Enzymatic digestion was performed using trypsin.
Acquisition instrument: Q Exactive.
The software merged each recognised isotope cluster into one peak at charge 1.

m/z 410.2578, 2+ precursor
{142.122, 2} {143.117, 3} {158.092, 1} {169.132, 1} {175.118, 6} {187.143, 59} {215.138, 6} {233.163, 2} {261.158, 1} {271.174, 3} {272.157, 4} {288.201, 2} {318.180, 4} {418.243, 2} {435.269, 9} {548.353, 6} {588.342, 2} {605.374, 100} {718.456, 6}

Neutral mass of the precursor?
The neutral mass is 818.501 Da, from (m/z − 1.00728) × 2.

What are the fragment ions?
175.118 -> y1, 288.201 -> y2, 435.269 -> y3, 548.353 -> y4, 605.374 -> y5, 718.456 -> y6, 215.138 -> b2, 272.157 -> b3, 158.092 -> y1-NH3, 271.174 -> y2-NH3, 418.243 -> y3-NH3, 588.342 -> y5-NH3, 187.143 -> a2, 233.163 -> int(LF-CO), 261.158 -> int(LF), 318.180 -> int(GLF)

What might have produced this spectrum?
TLGLFLR - 0.99